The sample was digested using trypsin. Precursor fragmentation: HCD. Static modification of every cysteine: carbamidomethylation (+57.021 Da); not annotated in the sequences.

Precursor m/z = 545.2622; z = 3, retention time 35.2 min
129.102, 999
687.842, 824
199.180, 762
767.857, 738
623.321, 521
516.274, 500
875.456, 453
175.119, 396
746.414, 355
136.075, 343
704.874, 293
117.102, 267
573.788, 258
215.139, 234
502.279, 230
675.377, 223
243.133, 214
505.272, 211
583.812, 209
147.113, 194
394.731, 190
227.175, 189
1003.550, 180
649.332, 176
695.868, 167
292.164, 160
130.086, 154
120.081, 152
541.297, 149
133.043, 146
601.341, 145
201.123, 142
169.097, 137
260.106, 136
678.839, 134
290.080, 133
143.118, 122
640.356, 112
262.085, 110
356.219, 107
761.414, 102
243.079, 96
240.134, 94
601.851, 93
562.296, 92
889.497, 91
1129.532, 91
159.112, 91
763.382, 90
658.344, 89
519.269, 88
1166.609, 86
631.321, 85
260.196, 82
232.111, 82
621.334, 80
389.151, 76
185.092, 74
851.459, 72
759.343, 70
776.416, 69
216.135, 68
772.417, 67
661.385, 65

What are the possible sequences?
VCEVDNELRICAR
Estimated confidence: near certain
Alternatives: none in contention

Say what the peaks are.
| m/z | ion |
|---|---|
| 133.043 | imm C(cam) |
| 175.119 | y1 |
| 232.111 | a2 |
| 260.106 | b2 |
| 389.151 | b3 |
| 394.731 | y6++ |
| 516.274 | y8++ |
| 519.269 | y4 |
| 573.788 | y9++ |
| 623.321 | y10++ |
| 658.344 | y5-NH3 |
| 675.377 | y5 |
| 678.839 | y11-H2O++ |
| 687.842 | y11++ |
| 759.343 | y12-NH3++ |
| 767.857 | y12++ |
| 1129.532 | y9-NH3 |

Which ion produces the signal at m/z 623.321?
Identity of m/z 623.321: y10++ - the last 10 residues (VDNELRICAR), charge 2+.

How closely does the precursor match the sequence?
From the calculated m/z, 545.2643, an error of -3.9 ppm follows.